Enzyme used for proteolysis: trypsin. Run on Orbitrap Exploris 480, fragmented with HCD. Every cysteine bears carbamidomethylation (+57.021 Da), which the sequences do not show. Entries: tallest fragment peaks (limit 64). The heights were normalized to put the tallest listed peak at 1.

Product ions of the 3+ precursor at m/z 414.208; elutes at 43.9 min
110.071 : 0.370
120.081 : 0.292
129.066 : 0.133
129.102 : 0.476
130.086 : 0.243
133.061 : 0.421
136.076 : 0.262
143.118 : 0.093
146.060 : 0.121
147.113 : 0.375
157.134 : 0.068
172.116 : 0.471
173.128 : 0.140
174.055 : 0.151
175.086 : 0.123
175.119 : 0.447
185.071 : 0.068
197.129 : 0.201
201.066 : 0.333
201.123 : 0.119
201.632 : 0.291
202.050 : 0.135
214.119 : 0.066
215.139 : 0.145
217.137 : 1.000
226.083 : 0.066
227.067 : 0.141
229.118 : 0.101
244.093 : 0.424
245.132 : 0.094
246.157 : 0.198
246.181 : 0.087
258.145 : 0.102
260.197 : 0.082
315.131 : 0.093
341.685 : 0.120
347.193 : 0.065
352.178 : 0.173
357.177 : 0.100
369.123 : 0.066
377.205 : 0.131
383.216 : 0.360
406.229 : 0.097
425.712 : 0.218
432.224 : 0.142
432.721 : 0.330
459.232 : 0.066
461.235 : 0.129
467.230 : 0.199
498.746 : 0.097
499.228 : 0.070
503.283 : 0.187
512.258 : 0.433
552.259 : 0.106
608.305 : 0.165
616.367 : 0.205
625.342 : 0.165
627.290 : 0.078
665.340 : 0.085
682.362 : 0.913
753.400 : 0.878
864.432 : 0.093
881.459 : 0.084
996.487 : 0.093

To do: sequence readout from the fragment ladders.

Precursor (3+) at m/z 414.208: neutral mass 1239.602 Da.

Reading the y ions from the C-terminus, with water plus a proton (19.018) as the start:
y1 175.119: +156.101 = R
y2 246.157: +71.038 = A
y3 383.216: +137.059 = H
y4 512.258: +129.042 = E
y5 625.342: +113.084 = L/I
y6 682.362: +57.020 = G
y7 753.400: +71.038 = A
y8 881.459: +128.059 = Q
y9 996.487: +115.028 = D
Gap between the last y ion and the whole peptide (MH+): 244.12 = a gap that may be F + P, or L/I + M (this step gives no order)

So far the sequence reads <gap 244.12>DQAGLEHAR, with masses in place of the unread parts. Any L could be I.

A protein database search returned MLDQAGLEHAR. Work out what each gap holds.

- ML: calculated 244.125, observed 244.12
Whole peptide: calculated 1239.603 Da, measured 1239.602.

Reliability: 0.99
Peak annotations:
110.071,immonium H
129.066,int(AG)
175.119,y1
201.123,int(LD-CO)
217.137,a2
229.118,int(LD)
244.093,int(DQ)
245.132,b2
246.157,y2
315.131,int(DQA)
341.685,y6 2+
357.177,int(LDQ)
377.205,y7 2+
383.216,y3
432.224,y8-H2O 2+
432.721,y8-NH3 2+
498.746,y9 2+
512.258,y4
625.342,y5
665.340,y6-NH3
682.362,y6
753.400,y7
864.432,y8-NH3
881.459,y8
996.487,y9